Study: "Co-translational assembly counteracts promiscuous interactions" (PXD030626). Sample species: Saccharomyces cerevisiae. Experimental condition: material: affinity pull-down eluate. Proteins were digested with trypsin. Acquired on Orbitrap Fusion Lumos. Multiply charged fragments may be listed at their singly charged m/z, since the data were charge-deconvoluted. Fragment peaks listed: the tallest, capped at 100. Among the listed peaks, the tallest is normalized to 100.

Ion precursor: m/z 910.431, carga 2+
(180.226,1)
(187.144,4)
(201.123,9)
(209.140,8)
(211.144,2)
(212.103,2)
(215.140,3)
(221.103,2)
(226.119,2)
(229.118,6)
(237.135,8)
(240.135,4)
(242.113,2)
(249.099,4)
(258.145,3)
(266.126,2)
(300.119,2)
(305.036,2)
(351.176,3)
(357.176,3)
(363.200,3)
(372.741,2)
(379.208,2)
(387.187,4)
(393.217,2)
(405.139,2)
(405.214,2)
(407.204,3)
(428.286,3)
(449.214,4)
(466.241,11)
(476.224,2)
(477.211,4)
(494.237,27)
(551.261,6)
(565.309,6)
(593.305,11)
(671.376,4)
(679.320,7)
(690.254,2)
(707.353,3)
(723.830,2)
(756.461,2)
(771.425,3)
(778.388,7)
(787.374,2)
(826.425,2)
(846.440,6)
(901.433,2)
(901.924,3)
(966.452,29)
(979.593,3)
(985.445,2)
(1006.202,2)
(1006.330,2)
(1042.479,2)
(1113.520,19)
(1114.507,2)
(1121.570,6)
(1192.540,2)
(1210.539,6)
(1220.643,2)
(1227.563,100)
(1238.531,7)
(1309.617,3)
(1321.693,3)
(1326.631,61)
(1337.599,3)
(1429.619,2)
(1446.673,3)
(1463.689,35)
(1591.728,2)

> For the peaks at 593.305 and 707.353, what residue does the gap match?
Here the gap is 114.048, a match for asparagine (N) with its residue mass of 114.043.

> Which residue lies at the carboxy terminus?
Residue: arginine (R).

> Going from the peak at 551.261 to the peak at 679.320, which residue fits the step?
For a gap of 128.059, the match is glutamine (Q), with residue mass 128.059.

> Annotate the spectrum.
201.123 → a2
209.140 → internal-HV-CO
229.118 → b2
237.135 → internal-HV
266.126 → internal-QH
351.176 → internal-HVN
357.176 → b3
363.200 → y3
379.208 → internal-LQH
466.241 → a4
476.224 → b4-H2O
477.211 → b4-NH3
494.237 → b4
551.261 → y5
565.309 → a5
593.305 → b5
679.320 → y6
707.353 → b6
723.830 → y13-NH3²⁺
778.388 → y7
787.374 → y14-H2O²⁺
901.433 → p-H2O²⁺
901.924 → p-NH3²⁺
966.452 → y9
1042.479 → b9
1113.520 → y10
1210.539 → y11-NH3
1227.563 → y11
1326.631 → b12
1446.673 → y13-NH3
1463.689 → y13

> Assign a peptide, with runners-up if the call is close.
DLQHVNFGMVQGMSTR
Conf.: 0.99

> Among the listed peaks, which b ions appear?
b2, b3, b4, b5, b6, b9 and b12.